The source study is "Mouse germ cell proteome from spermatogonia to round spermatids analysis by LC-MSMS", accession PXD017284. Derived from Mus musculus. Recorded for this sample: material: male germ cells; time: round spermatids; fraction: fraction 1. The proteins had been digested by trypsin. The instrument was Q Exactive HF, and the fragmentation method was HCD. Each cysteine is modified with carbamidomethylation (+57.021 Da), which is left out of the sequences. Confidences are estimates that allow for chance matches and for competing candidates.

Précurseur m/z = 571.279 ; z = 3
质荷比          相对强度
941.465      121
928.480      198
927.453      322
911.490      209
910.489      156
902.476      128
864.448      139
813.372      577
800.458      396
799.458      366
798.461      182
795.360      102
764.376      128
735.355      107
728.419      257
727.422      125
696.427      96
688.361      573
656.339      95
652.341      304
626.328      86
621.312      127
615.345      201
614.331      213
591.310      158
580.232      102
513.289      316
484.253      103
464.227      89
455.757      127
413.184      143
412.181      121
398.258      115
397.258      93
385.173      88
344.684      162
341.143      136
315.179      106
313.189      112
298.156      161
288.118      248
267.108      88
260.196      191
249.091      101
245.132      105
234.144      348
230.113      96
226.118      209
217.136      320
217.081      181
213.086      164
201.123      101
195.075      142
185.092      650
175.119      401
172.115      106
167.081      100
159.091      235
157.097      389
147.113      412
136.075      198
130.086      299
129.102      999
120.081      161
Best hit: SPSEALWKPTHEDSK
ID confidence: high
Modifications: none
Chemical formula: C75H114N20O26
Share of listed intensity explained: 36%
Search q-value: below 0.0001
Protein match: General transcription factor 3C polypeptide 4 (Gtf3c4, Q8BMQ2)
Species: Mus musculus
Precursor neutral mass: 1710.815 Da
Order not shown by the fragments: S1-P2, S3-E4, A5-W7, P9-D13
Fragment assignments: 129.10 y1-H2O+, 130.09 y1-NH3+, 147.11 y1+, 157.10 a2+, 159.09 immonium W, 167.08 b2-H2O+, 185.09 b2+, 234.14 y2+, 288.12 internal SEA, 385.17 internal PSEA, 580.23 internal PTHED, 656.34 y11++, 764.38 y13++, 795.36 y7-H2O+, 813.37 y7+, 941.47 y8+